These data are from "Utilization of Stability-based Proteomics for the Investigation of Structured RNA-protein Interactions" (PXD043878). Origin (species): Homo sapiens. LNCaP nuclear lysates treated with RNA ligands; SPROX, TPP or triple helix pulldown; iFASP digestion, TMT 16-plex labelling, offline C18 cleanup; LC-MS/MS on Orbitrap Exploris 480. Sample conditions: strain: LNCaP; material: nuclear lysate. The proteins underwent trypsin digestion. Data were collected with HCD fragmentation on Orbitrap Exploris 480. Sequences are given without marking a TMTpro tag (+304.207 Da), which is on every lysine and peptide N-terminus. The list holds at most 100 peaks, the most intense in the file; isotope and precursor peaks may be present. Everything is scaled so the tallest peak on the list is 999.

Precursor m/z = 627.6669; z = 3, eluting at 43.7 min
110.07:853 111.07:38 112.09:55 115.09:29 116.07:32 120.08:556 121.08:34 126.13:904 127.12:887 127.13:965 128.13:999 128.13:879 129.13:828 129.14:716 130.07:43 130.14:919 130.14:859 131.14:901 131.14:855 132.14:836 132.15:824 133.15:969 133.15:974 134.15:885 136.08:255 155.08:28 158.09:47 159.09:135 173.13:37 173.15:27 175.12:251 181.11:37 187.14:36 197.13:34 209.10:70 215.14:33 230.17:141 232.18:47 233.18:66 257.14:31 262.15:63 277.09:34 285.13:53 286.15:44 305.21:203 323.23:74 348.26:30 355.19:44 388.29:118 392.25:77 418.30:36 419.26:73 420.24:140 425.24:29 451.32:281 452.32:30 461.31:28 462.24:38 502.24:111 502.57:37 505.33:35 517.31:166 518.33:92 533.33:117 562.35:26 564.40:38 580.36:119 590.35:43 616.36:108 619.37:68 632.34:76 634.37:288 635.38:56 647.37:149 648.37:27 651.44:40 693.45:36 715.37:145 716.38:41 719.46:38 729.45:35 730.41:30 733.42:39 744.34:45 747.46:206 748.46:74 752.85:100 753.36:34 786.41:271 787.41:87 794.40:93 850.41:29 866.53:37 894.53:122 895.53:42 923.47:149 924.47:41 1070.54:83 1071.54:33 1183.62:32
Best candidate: DITLFHAM[Oxidation]DTLQR
Assignment confidence: firm
Chemical formula: C76[13C]7H134N20[15N]2O25S | Theoretical neutral mass: 1879.9787 Da | Matched intensity: 87% | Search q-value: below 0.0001 | Precursor neutral mass: 1879.979 Da | Stretches of unproven order: A7-M8, T10-Q12
Fragment annotation: y1 at 175.12 | y4 at 517.31 | y5 at 632.34 | y7 at 850.41 | b1 at 420.24 | b2 at 533.33 | b3 at 634.37 | b4 at 747.46 | b5 at 894.53 | y1-17 at 158.09 | y2-17 at 286.15 | y6-64 at 715.37 | y7-64 at 786.41 | y8-64 at 923.47 | y9-64 at 1070.54 | y10-64 at 1183.62 | b3-18 at 616.36 | b4-18 at 729.45 | a1 at 392.25 | a2 at 505.33 | a4 at 719.46 | a5 at 866.53 | int(HA-28) at 181.11 | int(IT-28) at 187.14 | int(IT-18) at 197.13 | int(HA) at 209.10 | int(IT) at 215.14 | int(FH-28) at 257.14 | int(FH) at 285.13 | immonium H at 110.07 | immonium R-17 at 112.09 | immonium F at 120.08 | whole tag at 305.21 | reporter at 126.13 | reporter at 127.12 | reporter at 127.13 | reporter at 128.13 | reporter at 128.13 | reporter at 129.13 | reporter at 129.14 | reporter at 130.14 | reporter at 130.14 | reporter at 131.14 | reporter at 131.14 | reporter at 132.14 | reporter at 132.15 | reporter at 133.15 | reporter at 133.15 | reporter at 134.15 | immonium H 13C at 111.07 | immonium F 13C at 121.08 | b3 13C at 635.38 | y6-64 13C at 716.38 | b4 13C at 748.46 | y7-64 13C at 787.41 | b5 13C at 895.53 | y8-64 13C at 924.47 | y9-64 13C at 1071.54